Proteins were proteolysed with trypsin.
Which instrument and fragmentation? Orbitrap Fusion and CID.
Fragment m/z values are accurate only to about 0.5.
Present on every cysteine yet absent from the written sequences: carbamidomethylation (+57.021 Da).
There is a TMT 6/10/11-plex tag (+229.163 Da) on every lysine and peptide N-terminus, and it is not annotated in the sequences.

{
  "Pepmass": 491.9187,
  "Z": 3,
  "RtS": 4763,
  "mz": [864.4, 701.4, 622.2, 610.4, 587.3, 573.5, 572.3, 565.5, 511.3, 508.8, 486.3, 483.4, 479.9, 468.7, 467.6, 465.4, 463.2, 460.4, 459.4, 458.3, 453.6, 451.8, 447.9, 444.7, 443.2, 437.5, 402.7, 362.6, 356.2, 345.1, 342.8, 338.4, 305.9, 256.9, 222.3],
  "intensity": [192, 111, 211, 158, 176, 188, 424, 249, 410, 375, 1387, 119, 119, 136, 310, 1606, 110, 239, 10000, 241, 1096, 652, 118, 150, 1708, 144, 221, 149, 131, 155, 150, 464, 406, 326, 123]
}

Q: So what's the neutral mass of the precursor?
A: Subtract 1.00728 from the m/z and multiply the result by 3: 1472.734 Da.

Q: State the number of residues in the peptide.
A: A total of 10 residues.

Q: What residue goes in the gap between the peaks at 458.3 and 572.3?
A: Here the gap is 114.0, a match for asparagine (N) with its residue mass of 114.0.

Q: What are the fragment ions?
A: 458.3 y4, 572.3 y5, 864.4 y7, 443.2 b2, 305.9 b3(2+), 451.8 b5(2+), 508.8 b6(2+), 256.9 b3-H3PO4(2+), 338.4 b4-H3PO4(2+), 402.7 b5-H3PO4(2+), 459.4 precursor-H3PO4(3+), 486.3 precursor-H2O(3+)

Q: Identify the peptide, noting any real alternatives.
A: GRS(ph)YENLLGR [almost certain]